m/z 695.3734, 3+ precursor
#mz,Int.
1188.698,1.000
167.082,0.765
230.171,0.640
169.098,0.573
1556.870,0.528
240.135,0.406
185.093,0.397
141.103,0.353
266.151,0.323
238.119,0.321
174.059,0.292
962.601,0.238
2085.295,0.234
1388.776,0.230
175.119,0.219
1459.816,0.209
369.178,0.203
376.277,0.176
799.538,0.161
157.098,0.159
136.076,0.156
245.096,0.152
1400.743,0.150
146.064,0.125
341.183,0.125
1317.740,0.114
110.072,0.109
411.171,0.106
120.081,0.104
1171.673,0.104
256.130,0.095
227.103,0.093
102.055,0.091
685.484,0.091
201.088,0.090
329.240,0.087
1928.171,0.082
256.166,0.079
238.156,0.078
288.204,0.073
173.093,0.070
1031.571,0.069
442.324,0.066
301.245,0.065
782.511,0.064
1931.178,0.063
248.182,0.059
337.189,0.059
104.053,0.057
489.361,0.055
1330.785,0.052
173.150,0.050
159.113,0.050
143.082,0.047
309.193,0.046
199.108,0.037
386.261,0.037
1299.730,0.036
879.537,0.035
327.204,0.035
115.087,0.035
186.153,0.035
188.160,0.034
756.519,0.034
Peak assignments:
* 175.12 = y1 +R
* 288.20 = y2 +I
* 799.54 = y5 +PK(tmt)G
* 962.60 = y6 +Y
* 1188.70 = y8 +PE
* 1317.74 = y9 +E
* 1388.78 = y10 +A
* 1459.82 = y11 +A
* 1556.87 = y12 +P
* 174.06 = b1 +(ac)-M
* 245.10 = b2 +A
* 782.51 = y5-NH3
* 1171.67 = y8-NH3
* 1299.73 = y9-H2O
* 411.17 = b4-H2O
* 146.06 = a1
* 238.12 = internal-APS-H2O
* 240.14 = internal-PAA
* 256.13 = internal-APS
* 369.18 = internal-PAAE
* 102.06 = imm(E)
* 104.05 = imm(M)
* 136.08 = imm(Y)
* 230.17 = intact tag
Ranked matches: {"(ac)-MAPSVPAAEPEYPK(tmt)GIR": 0.99}
PTMs: acetylation on the N-terminus and a TMT 6/10/11-plex tag on K14 | Precursor mass error: +0.4 ppm | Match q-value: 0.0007 | Taxon: Homo sapiens | Observed mass: 2083.098 Da | Order not fixed by the main ion series: P3-V5, P10-E11, P13-G15

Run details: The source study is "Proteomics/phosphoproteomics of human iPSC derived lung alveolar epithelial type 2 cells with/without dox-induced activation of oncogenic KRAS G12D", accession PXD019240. Sampled organism(s): Homo sapiens. Sample details: strain: iPSC line with NKX2-1 GFP and SFTPC tdTomato reporters; material: iPSC-derived alveolar epithelial type 2 cells; genotype: doxycycline-inducible KRAS G12D in AAVS1; extract: whole proteome; tmt mix: doxycycline vs vehicle. Protease for the digest: trypsin. Spectra were acquired on Q Exactive HF-X. The peak lists were processed by MaxQuant, which moves fragments of known charge to their 1+ m/z.